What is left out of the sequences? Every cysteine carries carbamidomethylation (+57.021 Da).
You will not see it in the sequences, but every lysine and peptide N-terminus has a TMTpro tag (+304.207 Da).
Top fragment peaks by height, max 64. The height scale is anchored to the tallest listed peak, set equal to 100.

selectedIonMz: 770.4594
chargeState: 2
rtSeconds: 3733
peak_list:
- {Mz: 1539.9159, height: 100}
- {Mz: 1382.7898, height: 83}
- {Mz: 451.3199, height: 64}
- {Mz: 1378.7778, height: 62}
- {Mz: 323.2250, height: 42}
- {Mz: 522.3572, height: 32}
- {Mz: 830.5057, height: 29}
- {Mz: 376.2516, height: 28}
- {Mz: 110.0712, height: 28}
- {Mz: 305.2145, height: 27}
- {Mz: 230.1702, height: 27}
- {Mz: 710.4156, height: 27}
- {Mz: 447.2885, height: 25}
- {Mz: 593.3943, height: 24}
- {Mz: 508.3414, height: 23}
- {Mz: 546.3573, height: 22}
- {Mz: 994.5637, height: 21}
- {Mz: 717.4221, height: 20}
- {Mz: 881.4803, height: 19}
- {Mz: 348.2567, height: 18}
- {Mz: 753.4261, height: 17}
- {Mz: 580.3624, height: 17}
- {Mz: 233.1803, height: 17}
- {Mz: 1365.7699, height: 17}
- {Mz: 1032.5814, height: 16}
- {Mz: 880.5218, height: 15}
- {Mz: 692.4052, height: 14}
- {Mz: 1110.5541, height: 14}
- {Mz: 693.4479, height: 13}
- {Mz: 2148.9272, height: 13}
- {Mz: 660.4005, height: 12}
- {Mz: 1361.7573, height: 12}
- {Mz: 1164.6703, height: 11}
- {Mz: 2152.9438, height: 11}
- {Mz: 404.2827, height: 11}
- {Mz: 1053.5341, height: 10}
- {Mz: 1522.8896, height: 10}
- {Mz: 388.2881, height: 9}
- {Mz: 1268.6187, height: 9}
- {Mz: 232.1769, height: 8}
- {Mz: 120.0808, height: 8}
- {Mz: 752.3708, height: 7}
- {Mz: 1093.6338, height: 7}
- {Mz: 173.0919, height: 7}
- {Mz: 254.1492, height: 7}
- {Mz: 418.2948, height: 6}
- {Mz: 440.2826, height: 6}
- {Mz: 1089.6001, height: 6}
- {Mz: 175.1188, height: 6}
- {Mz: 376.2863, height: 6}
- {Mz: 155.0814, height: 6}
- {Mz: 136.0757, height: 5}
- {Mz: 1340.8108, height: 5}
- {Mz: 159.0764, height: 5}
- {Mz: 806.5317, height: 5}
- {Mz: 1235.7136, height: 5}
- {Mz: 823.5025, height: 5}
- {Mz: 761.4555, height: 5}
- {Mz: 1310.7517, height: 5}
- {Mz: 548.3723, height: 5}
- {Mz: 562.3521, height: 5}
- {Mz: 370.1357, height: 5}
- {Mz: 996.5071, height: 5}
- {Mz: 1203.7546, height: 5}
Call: AAVNGLW(+15.99)GK
Assignment confidence: 90%
Mods: oxidation on W7
Chemical formula: C58[13C]14H116N14[15N]4O18
Precursor error: -1.5 ppm
Share of listed intensity explained: 45%
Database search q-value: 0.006
Peaks accounted for: 451.3199 y1, 508.3414 y2, 710.4156 y3, 823.5025 y4, 880.5218 y5, 994.5637 y6, 1093.6338 y7, 1164.6703 y8, 376.2516 b1, 447.2885 b2, 546.3573 b3, 660.4005 b4, 717.4221 b5, 830.5057 b6, 1032.5814 b7, 1089.6001 b8, 692.4052 y3-H2O, 348.2567 a1, 761.4555 p-H2O(2+), 1539.9159 p, 305.2145 cleaved tag

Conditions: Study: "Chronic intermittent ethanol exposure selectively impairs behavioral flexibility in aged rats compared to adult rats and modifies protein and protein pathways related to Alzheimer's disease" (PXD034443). Sampled organism(s): Rattus norvegicus. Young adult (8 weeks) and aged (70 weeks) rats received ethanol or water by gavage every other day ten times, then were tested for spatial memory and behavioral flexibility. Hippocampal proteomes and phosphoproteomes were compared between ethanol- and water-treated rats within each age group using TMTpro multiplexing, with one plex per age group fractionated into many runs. Conditions of this sample: material: hippocampus; time: aged (70 weeks old at start); tmt mix: ethanol gavage and water gavage rats; fraction: 16. The sample was digested using trypsin. Tandem mass spectra were obtained on Q Exactive HF.